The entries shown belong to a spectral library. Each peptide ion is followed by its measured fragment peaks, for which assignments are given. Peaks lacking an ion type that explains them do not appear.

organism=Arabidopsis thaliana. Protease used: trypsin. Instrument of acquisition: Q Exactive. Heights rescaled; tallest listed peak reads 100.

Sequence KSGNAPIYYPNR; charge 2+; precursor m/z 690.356
922.48	100 = y7
1251.62	44 = y11
175.12	39 = y1
136.08	29 = immonium Y
695.31	26 = y5-NH3
386.21	24 = y3
1164.59	22 = y10
808.39	22 = y6-NH3
712.34	21 = y5
369.19	19 = b4-H2O
993.51	17 = y8
549.28	15 = y4
441.21	13 = b5-NH3
370.17	12 = b4-NH3
374.21	8 = int. PIY
112.09	5 = immonium R-NH3
825.42	5 = y6
905.45	5 = y7-NH3
330.14	5 = int. SGNA
458.24	5 = b5
532.25	4 = y4-NH3
Confidence: near certain